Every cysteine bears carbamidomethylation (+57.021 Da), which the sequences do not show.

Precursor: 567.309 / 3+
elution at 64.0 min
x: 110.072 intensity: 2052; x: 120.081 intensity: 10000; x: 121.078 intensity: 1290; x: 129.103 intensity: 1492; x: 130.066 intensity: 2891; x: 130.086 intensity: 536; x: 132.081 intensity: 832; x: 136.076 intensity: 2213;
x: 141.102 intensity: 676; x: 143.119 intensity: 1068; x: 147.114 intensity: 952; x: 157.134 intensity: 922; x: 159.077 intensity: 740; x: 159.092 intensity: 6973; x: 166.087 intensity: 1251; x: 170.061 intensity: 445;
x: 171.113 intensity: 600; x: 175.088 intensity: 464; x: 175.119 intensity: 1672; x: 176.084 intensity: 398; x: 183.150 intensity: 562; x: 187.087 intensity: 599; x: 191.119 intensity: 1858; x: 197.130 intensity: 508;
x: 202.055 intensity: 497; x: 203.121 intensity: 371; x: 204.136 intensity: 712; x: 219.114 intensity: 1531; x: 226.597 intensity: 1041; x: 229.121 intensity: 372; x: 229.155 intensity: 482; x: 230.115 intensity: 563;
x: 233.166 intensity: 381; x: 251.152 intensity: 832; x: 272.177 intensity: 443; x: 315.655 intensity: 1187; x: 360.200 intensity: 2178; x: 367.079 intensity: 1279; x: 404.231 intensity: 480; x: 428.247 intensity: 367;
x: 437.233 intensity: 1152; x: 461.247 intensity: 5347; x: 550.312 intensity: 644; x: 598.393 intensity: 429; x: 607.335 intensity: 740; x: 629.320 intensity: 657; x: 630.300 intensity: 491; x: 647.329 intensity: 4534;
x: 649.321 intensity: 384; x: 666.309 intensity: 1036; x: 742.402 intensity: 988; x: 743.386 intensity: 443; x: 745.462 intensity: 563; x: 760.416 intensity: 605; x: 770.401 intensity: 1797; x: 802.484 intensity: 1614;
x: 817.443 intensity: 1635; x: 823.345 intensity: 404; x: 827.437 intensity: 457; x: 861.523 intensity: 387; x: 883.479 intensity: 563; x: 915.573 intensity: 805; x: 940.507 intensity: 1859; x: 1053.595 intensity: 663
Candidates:
- WIHLGYIGLWTGQR | 0.99
Modifications: none
Formula: C82H118N22O18
Calculated mass: 1698.8994 Da
Matched intensity: 51%
Bond coverage: 10 of 13
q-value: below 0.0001
Measured neutral mass: 1698.905 Da
Order not fixed by the main ion series: W1-H3, G12-Q13
What each peak is:
159.092  immonium W
461.247  y4+
647.329  y5+
136.076  immonium Y
360.200  y3+
110.072  immonium H
940.507  b8+
770.401  b6+
175.119  y1+
817.443  y7+
315.655  y5-NH3++
437.233  b3+
143.119  int(LG-CO)
742.402  y6-H2O+
251.152  int(IH)
159.077  int(TG)
607.335  b5+
1053.595  b9+
629.320  y5-H2O+
550.312  b4+
760.416  y6+
171.113  int(LG)
883.479  b7+
630.300  y5-NH3+
272.177  a2+
743.386  y6-NH3+
Probable second peptide in the scan: FAIGFGPILAK (2+), giving y1+ 147.114, b2+ 219.114, y6+ 598.393, y7+ 745.462, y8+ 802.484, y9+ 915.573

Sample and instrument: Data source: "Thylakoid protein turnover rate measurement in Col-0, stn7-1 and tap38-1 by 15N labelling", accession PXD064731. The sample is from Arabidopsis thaliana. Sample conditions: strain: Col-0; genotype: wild type; treatment: 15N metabolic labelling. Cleavage enzyme: trypsin. Precursors were fragmented using HCD; instrument: Orbitrap Exploris 240.